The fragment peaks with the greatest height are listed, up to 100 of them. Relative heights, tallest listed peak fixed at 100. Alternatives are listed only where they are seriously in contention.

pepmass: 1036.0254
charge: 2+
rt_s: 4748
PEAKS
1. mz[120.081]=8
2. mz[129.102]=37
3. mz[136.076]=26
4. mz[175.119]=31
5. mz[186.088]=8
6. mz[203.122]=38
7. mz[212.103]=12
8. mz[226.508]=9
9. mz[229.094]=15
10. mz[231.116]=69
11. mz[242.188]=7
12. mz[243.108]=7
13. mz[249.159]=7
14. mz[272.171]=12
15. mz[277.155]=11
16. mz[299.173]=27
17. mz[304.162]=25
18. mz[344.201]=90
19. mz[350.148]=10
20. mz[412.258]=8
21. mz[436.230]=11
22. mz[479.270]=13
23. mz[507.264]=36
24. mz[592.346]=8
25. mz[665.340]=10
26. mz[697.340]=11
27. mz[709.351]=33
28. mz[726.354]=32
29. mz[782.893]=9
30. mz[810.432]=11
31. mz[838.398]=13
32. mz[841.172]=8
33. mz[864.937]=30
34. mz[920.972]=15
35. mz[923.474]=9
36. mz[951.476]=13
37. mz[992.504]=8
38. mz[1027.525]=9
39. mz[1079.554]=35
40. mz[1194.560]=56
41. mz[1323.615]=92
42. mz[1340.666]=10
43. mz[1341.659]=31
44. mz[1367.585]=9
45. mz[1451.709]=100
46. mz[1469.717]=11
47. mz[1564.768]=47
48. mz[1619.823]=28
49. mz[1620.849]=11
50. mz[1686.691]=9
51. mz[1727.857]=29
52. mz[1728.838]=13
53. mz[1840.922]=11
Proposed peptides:
1) MVLYLKEDQLEYLEER 0.99
Precursor mass error: +0.9 ppm
Intensity explained: 70%
Backbone bonds with an ion: 12 of 15
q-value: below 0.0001
Observed mass: 2070.036 Da
Marked peaks: 1451.709 y11 | 1323.615 y10 | 344.201 b3 | 231.116 b2 | 1194.560 y9 | 1564.768 y12 | 203.122 a2 | 507.264 b4 | 1079.554 y8 | 709.351 y5 | 726.354 y11^2 | 175.119 y1 | 1727.857 y13 | 136.076 Imm-Y | 304.162 y2 | 920.972 y14^2 | 951.476 y7 | 838.398 y6 | 479.270 a4 | 277.155 internal LY | 1620.849 b13-H2O | 1840.922 y14 | 1027.525 precursor-NH3^2 | 782.893 y12^2 | 992.504 b8 | 242.188 internal LK | 249.159 internal LY-CO

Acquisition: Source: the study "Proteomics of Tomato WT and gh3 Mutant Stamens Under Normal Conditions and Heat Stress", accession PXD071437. Sample origin: Solanum lycopersicum. Sample conditions: strain: Micro-Tom; material: stamens from 10 mm floral buds. The digest was prepared with trypsin. The instrument used was Q Exactive.